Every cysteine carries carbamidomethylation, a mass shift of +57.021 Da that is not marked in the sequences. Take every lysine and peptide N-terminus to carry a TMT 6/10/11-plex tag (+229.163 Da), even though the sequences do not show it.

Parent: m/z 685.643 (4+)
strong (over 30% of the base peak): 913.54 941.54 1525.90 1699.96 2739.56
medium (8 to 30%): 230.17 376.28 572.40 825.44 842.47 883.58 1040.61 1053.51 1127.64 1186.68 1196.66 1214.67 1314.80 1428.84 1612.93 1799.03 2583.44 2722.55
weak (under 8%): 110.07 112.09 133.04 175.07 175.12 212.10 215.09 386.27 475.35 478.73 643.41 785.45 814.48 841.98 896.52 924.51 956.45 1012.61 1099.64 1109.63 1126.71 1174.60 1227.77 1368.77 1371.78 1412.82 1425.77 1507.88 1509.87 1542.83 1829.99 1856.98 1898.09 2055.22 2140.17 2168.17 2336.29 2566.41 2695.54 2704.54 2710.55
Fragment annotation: 112.09 R-NH3 immonium; 175.07 int(SS); 212.10 int(PN); 230.17 tag ion; 376.28 y1; 386.27 b1; 475.35 y2; 572.40 y3; 785.45 b5; 814.48 a6; 825.44 b6-NH3; 842.47 b6; 883.58 y6; 913.54 a7; 924.51 b7-NH3; 941.54 b7; 1012.61 a8; 1040.61 b8; 1099.64 a9; 1109.63 b9-H2O; 1126.71 y8; 1127.64 b9; 1186.68 a10; 1196.66 b10-H2O; 1214.67 b10; 1227.77 y9; 1314.80 y10; 1425.77 b12; 1428.84 y11; 1507.88 y12-H2O; 1525.90 y12; 1612.93 y13; 1699.96 y14; 1799.03 y15; 1856.98 b16; 1898.09 y16; 2140.17 a19; 2168.17 b19; 2336.29 y21-H2O; 2739.56 prec
Interpretation: RPTSNGVVSSPNSTSRPTLPVK
Match confidence: 99%
PTMs: only the fixed ones
Chemical formula: C112[13C]8H205N33[15N]2O37
Calculated monoisotopic mass: 2738.5445 Da
Explained intensity: 85%
Source protein: SUZ RNA-binding domain-containing (SZRD1, Q7Z422)
Residues: 65-86
Protein's organism: Homo sapiens

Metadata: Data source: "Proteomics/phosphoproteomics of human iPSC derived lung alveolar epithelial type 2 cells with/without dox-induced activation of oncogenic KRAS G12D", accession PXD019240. Sample organism: Homo sapiens. Human iPSC-derived alveolar epithelial type 2 cells (iAEC2s) engineered with a doxycycline-inducible oncogenic KRAS G12D cassette were used to model the earliest events of lung adenocarcinoma initiation. Dox-exposed and vehicle-exposed cells were compared by TMT-labelled deep proteomics and phosphoproteomics; all eight samples were pooled in one TMT set, so every run holds both conditions. Sample details: strain: iPSC line with NKX2-1 GFP and SFTPC tdTomato reporters; material: iPSC-derived alveolar epithelial type 2 cells; genotype: doxycycline-inducible KRAS G12D in AAVS1; extract: whole proteome; tmt mix: doxycycline vs vehicle. The enzyme used for digestion was trypsin. Measured on Q Exactive HF-X. The peak lists were processed by MaxQuant, which moves fragments of known charge to their 1+ m/z.